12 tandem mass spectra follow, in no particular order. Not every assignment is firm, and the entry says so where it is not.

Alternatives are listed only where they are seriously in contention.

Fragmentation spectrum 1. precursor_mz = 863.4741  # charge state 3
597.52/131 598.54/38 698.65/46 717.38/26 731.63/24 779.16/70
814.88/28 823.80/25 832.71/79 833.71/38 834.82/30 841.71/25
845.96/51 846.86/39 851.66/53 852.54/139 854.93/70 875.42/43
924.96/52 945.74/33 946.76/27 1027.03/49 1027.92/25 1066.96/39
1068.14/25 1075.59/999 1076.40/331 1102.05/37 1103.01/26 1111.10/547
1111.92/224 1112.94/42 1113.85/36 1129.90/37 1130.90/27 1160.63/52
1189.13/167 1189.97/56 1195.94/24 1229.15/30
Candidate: no peptide assigned

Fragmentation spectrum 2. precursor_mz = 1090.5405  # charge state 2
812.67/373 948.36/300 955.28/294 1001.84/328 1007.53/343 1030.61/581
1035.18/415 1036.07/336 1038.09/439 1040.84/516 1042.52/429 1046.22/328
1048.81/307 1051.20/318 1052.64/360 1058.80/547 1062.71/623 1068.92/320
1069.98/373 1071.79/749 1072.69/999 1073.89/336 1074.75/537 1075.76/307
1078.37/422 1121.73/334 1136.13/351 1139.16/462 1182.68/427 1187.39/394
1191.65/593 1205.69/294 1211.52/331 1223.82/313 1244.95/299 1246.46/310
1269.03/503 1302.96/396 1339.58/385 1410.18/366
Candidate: NVAQAEEVASQIQSLHGQDR (0.60)
Explained peaks: 812.67: y7+ | 1269.03: y11+

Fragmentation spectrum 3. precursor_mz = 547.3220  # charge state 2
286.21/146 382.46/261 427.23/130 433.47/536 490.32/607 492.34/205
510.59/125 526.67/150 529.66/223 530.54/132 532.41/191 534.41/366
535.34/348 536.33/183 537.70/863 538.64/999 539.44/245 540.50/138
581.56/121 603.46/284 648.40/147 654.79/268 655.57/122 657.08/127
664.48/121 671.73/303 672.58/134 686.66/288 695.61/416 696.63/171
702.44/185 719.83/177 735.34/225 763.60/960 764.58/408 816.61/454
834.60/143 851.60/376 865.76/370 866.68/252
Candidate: unknown

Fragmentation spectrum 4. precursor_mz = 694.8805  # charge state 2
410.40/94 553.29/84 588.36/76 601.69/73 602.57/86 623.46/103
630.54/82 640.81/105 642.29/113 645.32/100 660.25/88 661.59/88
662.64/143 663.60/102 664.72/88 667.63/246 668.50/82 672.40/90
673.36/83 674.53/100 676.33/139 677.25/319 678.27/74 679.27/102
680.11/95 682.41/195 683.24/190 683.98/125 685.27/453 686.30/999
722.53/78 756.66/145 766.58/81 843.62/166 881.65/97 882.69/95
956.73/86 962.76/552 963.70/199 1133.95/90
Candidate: unknown

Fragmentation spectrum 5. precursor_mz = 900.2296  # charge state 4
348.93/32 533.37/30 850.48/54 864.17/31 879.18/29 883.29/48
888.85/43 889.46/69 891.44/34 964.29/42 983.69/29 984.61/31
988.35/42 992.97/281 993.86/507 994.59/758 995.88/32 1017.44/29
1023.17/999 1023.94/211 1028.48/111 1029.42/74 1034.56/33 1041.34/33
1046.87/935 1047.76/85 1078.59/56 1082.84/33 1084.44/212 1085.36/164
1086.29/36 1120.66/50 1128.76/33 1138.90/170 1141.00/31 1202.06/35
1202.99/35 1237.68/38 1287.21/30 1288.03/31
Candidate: ANYLASPPLVVAYALAGTVNIDFEKEPIGVGHSGK (0.90)
Formula: C165H257N41O49
Cleavages seen: 7 of 34
Explained peaks: 1237.68: y12+ | 864.17: y16++ | 964.29: y18++ | 992.97: y19++ | 1028.48: y20++ | 1084.44: y21++ | 533.37: b5+ | 983.69: y19-H2O++ | 993.86: b20++ or y29+++

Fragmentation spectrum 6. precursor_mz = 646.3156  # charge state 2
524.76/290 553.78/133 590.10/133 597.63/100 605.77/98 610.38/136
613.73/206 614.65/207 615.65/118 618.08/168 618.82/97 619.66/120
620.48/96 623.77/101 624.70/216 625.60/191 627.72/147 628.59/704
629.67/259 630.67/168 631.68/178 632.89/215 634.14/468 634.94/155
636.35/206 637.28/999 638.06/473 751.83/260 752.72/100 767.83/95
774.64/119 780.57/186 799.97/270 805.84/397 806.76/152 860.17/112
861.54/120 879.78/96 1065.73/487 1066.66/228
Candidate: IIDAVM(ox)NGEEGK (0.40)
Explained peaks: 780.57: y7+ | 1065.73: y10+ | 590.10: y11++ | 861.54: y8-H2O+ | 637.28: parent-H2O++ | 1066.66: y10+ 13C

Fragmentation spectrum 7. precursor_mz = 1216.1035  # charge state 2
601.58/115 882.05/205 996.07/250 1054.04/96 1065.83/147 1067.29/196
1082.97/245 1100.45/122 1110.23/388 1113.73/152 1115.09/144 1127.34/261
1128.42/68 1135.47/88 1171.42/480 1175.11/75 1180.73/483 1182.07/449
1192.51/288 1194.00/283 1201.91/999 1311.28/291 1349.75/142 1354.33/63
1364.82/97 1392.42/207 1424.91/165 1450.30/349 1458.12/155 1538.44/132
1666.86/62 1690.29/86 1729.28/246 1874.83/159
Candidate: no peptide assigned

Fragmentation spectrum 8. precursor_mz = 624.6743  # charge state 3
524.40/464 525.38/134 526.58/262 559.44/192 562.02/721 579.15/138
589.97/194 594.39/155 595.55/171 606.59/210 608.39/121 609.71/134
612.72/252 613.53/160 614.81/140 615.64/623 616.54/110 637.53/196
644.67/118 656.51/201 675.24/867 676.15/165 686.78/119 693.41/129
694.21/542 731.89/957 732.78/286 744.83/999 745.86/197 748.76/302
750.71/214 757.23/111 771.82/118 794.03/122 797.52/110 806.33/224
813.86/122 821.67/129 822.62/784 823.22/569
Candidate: no confident match

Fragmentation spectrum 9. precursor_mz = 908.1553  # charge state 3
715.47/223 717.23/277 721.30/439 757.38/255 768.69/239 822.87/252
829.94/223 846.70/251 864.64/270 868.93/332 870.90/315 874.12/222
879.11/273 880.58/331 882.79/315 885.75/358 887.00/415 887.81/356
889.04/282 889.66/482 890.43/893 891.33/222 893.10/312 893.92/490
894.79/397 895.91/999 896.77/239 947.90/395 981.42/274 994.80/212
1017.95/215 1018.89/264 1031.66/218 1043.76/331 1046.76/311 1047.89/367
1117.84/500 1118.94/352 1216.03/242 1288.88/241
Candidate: unidentified

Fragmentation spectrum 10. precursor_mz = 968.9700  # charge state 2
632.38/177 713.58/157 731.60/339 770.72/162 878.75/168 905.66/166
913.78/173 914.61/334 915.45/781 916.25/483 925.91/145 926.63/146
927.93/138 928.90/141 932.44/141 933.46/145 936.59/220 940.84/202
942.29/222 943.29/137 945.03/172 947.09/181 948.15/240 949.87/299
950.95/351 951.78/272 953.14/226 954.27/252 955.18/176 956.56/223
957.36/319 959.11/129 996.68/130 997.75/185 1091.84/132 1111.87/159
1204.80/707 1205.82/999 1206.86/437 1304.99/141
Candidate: unidentified

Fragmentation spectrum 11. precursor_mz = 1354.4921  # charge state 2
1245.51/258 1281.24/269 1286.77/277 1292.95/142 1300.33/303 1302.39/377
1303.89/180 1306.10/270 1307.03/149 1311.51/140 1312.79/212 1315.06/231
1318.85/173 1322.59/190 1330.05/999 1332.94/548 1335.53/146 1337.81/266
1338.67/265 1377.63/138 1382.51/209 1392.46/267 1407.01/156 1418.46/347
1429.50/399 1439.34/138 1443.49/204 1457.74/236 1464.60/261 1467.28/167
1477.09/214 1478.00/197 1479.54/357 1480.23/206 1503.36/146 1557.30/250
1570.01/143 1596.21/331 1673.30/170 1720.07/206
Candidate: none found

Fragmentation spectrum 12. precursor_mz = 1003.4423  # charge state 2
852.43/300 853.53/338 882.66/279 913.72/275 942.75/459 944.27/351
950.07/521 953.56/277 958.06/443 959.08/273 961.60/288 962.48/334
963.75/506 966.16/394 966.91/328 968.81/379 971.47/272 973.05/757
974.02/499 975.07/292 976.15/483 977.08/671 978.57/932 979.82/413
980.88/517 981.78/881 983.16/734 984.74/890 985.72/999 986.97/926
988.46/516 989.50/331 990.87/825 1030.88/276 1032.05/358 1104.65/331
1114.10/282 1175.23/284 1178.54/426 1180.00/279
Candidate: no confident match

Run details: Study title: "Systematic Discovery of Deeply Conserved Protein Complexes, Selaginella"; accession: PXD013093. This one is from Selaginella moellendorffii. Enzyme: trypsin. MS/MS acquired on Orbitrap Fusion Lumos. Low-resolution MS/MS; allow 0.5 m/z on fragment masses.